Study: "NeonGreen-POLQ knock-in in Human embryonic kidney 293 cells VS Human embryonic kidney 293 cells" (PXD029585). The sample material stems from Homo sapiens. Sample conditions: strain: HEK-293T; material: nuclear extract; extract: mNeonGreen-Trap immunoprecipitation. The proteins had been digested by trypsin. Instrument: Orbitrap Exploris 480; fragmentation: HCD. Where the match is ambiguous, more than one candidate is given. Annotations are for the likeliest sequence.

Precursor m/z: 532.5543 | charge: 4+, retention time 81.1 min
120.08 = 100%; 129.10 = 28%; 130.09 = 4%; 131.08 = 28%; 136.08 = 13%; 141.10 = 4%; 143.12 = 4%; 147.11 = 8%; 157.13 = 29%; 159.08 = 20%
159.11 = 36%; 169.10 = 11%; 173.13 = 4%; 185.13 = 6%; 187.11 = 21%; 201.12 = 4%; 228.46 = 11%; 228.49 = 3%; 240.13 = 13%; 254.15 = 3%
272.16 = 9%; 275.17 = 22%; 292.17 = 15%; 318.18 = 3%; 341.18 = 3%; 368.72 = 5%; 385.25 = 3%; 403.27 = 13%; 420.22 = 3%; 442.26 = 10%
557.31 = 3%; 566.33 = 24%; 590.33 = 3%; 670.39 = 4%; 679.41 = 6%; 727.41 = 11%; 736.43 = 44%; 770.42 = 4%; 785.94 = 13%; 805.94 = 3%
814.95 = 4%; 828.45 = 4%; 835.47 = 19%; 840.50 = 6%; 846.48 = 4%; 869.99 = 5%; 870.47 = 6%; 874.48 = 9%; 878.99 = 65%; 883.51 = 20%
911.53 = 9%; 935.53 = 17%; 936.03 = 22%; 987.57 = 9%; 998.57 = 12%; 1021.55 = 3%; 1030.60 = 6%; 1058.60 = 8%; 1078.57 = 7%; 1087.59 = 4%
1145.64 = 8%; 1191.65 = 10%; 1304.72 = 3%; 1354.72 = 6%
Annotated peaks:
120.08 → imm(F)
129.10 → y1-H2O
130.09 → y1-NH3
131.08 → internal SA-CO
136.08 → imm(Y)
147.11 → y1
157.13 → internal AL-CO
159.08 → internal SA
159.11 → a2
169.10 → b2-H2O
185.13 → internal AL
187.11 → b2
201.12 → y2-NH3
240.13 → b3-H2O
254.15 → internal SAL-H2O
272.16 → internal SAL
275.17 → y3
292.17 → internal YK
318.18 → internal LGF
368.72 → y7++
385.25 → y4-H2O
403.27 → y4
420.22 → internal YKGA
442.26 → y8++
566.33 → y5
679.41 → y6
727.41 → y13-H2O++
736.43 → y7
785.94 → y14++
835.47 → y15++
869.99 → y16-H2O++
870.47 → y16-NH3++
878.99 → y16++
883.51 → y8
935.53 → y17++
936.03 → y17++ 13C
1087.59 → y10
Best match: VSALSVVRDLGFFGIYKGAK (prob. 0.99)
Precursor error: -0.3 ppm
Cleavages seen: 13 of 19
Residues whose order the peaks leave open: V1-S2, V7-L10, G11-F12, G18-A19